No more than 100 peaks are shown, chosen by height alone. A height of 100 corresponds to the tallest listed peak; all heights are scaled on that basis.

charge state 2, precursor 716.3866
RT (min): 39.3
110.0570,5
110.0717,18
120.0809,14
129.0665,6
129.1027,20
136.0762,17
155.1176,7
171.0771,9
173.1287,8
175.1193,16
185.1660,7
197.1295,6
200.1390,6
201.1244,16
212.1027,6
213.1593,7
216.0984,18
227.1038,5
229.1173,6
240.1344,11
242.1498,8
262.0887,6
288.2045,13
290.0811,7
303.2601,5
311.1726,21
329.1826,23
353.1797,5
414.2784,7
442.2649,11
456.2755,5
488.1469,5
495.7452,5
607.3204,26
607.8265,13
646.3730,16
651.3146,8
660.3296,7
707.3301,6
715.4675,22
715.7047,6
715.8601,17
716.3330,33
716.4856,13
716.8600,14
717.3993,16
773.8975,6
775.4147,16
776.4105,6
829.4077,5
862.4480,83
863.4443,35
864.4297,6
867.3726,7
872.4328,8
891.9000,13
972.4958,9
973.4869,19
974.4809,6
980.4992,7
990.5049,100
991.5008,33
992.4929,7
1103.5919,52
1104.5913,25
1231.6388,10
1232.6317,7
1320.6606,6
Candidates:
- LSQLQSENMLLR 0.99
Chemical formula: C60H106N18O20S | Mass error: +2.4 ppm | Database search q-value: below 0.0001 | Order not fixed by the main ion series: L1-S2, N8-L10
Explained peaks:
173.1287 → a2
175.1193 → y1
201.1244 → b2
216.0984 → internal SQ
242.1498 → internal QL
288.2045 → y2
311.1726 → b3-H2O
329.1826 → b3
442.2649 → b4
607.3204 → y10-H2O^2
607.8265 → y10-H2O^2 iso1
646.3730 → y5
775.4147 → y6
862.4480 → y7
863.4443 → y7 iso1
972.4958 → y8-H2O
973.4869 → y8-NH3
990.5049 → y8
991.5008 → y8 iso1
1103.5919 → y9
1104.5913 → y9 iso1
1231.6388 → y10
1232.6317 → y10 iso1

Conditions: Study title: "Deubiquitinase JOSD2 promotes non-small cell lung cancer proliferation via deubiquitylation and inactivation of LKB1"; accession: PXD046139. Sample origin: Homo sapiens. Sample details: material: cell lysate affinity pull-down. Protease: trypsin. For these measurements the instrument was Q Exactive Plus and fragmentation was done by HCD.